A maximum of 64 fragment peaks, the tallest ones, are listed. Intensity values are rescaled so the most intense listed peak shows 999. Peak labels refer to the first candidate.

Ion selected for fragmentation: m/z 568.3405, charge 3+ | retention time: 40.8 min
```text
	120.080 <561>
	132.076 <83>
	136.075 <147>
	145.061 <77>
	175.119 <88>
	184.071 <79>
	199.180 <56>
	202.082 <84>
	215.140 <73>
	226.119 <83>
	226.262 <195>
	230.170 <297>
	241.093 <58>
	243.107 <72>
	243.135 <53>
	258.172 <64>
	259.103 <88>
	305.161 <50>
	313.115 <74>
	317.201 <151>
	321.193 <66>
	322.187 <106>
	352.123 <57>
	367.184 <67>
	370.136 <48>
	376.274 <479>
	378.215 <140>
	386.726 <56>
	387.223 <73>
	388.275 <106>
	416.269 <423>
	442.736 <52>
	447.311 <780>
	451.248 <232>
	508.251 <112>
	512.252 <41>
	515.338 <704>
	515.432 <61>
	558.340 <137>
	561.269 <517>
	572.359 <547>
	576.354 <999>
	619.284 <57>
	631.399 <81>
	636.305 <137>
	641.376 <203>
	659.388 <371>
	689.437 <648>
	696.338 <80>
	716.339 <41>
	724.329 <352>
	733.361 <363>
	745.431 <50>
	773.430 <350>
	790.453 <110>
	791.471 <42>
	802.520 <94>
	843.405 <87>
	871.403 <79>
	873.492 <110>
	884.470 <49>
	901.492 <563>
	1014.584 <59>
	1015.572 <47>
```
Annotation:
| m/z | ion |
|---|---|
| 376.274 | y1 +K[TMT6plex] |
| 447.311 | y2 +A |
| 576.354 | y3 +E |
| 689.437 | y4 +I |
| 802.520 | y5 +L |
| 317.201 | b1 +[TMT6plex]-S |
| 416.269 | b2 +V |
| 515.338 | b3 +V |
| 572.359 | b4 +G |
| 659.388 | b5 +S |
| 773.430 | b6 +N |
| 901.492 | b7 +Q |
| 1014.584 | b8 +L |
| 558.340 | y3-H2O |
| 641.376 | b5-H2O |
| 884.470 | b7-NH3 |
| 388.275 | a2 |
| 631.399 | a5 |
| 873.492 | a7 |
| 145.061 | internal-GS |
| 184.071 | internal-SN-H2O |
| 202.082 | internal-SN |
| 215.140 | internal-IE-CO |
| 241.093 | internal-GSN-H2O |
| 243.107 | internal-NQ |
| 243.135 | internal-IE |
| 259.103 | internal-GSN |
| 230.170 | cleaved tag |
Candidates, best first:
  [TMT6plex]-SVVGSNQLIEAK[TMT6plex] - near certain
Error: -2.0 ppm
Explained intensity: 63%
Backbone bonds with an ion: 11 of 11
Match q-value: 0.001
Organism: Homo sapiens
Termini: one end was not made by the enzyme
Residues whose order the peaks leave open: none

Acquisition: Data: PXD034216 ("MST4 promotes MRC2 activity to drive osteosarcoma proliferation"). Source organism: Homo sapiens. Recorded for this sample: strain: SaOS-2; material: osteosarcoma cells; tmt mix: MST4 overexpression and empty vector control, three replicates each. Proteolysis: trypsin. The mass spectrometer used was Orbitrap Fusion, with HCD as the fragmentation method.